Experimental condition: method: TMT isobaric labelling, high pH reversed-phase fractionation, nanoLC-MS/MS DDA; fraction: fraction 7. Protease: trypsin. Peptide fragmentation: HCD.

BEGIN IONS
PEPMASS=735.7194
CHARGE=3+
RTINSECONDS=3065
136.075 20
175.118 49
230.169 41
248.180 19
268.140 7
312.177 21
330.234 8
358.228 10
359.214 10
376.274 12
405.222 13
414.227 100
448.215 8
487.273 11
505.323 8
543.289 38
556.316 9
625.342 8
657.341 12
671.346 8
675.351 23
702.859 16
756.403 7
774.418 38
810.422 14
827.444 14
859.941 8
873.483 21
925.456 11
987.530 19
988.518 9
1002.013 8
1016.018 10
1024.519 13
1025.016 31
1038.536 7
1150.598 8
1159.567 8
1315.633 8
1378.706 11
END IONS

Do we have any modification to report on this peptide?
Yes, list a TMT 6/10/11-plex tag on the N-terminus.

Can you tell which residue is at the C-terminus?
Arginine, R.

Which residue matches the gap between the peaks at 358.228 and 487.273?
Here the gap is 129.045, a match for glutamate (E) with its residue mass of 129.043.

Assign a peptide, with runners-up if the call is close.
[TMT6plex]-QETSVVNYIDQRPAAER (prob. 99%)

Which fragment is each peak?
| m/z | ion |
|---|---|
| 136.075 | imm. Y |
| 175.118 | y1 |
| 230.169 | whole tag |
| 330.234 | a1 |
| 358.228 | b1 |
| 405.222 | y7-H2O^2 |
| 414.227 | y7^2 |
| 487.273 | b2 |
| 543.289 | y5 |
| 657.341 | b4-H2O |
| 675.351 | b4 |
| 756.403 | b5-H2O |
| 774.418 | b5 |
| 810.422 | y7-NH3 |
| 827.444 | y7 |
| 859.941 | y15^2 |
| 873.483 | b6 |
| 925.456 | y8-NH3 |
| 987.530 | b7 |
| 1016.018 | b16^2 |
| 1038.536 | y9-NH3 |
| 1150.598 | b8 |
| 1315.633 | y11-NH3 |
| 1378.706 | b10 |